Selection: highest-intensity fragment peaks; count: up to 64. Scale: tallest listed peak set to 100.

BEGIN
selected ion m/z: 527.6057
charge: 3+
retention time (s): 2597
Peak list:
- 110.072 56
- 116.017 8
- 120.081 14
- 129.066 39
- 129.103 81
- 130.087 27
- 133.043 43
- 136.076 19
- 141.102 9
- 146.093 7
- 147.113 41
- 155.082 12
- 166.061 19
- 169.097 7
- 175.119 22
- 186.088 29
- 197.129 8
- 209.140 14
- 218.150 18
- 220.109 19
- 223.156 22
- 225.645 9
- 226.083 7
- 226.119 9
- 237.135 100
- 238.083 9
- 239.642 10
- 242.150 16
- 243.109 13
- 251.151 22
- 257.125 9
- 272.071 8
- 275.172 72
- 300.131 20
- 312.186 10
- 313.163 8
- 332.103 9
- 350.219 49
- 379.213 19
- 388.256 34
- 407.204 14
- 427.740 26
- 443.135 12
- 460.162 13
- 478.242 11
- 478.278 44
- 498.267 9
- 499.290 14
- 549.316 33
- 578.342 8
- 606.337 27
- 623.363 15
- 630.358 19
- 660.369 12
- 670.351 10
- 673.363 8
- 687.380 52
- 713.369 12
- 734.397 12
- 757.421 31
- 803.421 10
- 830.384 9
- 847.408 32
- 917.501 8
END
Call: VHLQAGQC[Carbamidomethyl]GNQIGAK
Estimated confidence: 50%
Lower-ranked matches: VHIQAGQC[Carbamidomethyl]GNQIGAK (confidence 50%)
I/L variants: identical fragment masses.
Marked peaks, taking the likeliest candidate: b_2 237.135 | y_1-H2O 129.103 | y_3 275.172 | imm(H) 110.072 | y_7 687.380 | b_3 350.219 | b_4 478.278 | imm(C(cam)) 133.043 | y_1 147.113 | int AG 129.066 | y_4 388.256 | b_5 549.316 | y_8 847.408 | int GQ 186.088 | y_1-NH3 130.087 | b_6 606.337 | int HL-CO 223.156 | int HL 251.151 | int GNQ 300.131 | int HLQ 379.213 | y_6 630.358 | y_2 218.150 | int LQ 242.150 | y_5-NH3 499.290 | a_2 209.140 | int QC[Carbamidomethyl]GN 460.162 | int NQ 243.109 | b_7 734.397 | b_4²⁺ 239.642 | y_7-NH3 670.351 | y_8-NH3 830.384 | int QAG 257.125 | int C[Carbamidomethyl]GN 332.103 | a_6 578.342

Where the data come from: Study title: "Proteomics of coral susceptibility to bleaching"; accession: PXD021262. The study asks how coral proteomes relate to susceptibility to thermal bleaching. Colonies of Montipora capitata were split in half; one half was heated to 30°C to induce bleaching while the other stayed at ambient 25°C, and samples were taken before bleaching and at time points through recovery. Conditions of this sample: organism: Montipora capitata; material: coral tissue and skeletal matrix. Cleavage enzyme: trypsin. Note that the data were acquired on Q Exactive with HCD fragmentation.